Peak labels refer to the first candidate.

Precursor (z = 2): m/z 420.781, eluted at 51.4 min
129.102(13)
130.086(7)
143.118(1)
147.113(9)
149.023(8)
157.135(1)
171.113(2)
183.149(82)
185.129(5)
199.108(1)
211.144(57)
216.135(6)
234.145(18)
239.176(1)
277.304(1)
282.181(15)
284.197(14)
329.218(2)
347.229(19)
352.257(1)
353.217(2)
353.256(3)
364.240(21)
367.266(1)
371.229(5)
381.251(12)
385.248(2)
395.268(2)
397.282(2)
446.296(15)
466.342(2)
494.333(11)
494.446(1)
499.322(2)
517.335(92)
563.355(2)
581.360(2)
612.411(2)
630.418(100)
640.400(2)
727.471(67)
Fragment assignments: {"y1 +K": 147.113, "y2 +S": 234.145, "y3 +L": 347.229, "y4 +V": 446.296, "y5 +A": 517.335, "y6 +L": 630.418, "y7 +P": 727.471, "y7++": 364.240, "b2 +LP": 211.144, "b4 +LA": 395.268, "b5 +V": 494.333, "y1-H2O": 129.102, "y1-NH3": 130.086, "y2-H2O": 216.135, "y3-H2O": 329.218, "y5-H2O": 499.322, "y6-H2O": 612.411, "a2": 183.149, "a5": 466.342, "internal-AV-CO": 143.118, "internal-LA-CO": 157.135, "internal-AV": 171.113, "internal-LA": 185.129, "internal-PLA": 282.181, "internal-LAV": 284.197, "internal-AVLS": 371.229, "internal-PLAV": 381.251, "internal-LAVL": 397.282}
Call: LPLAVLSK
ID confidence: 99%
Modified residues: none | Formula: C40H73N9O10 | Explained intensity: 95% | Bond coverage: 7 of 7 | Source protein: dCTP pyrophosphatase 1 (DCTPP1, Q9H773) | Protein positions: 114-121 | Species: Homo sapiens | Precursor neutral mass: 839.547 Da

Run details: The sample comes from Homo sapiens. Method used for fragmentation: HCD.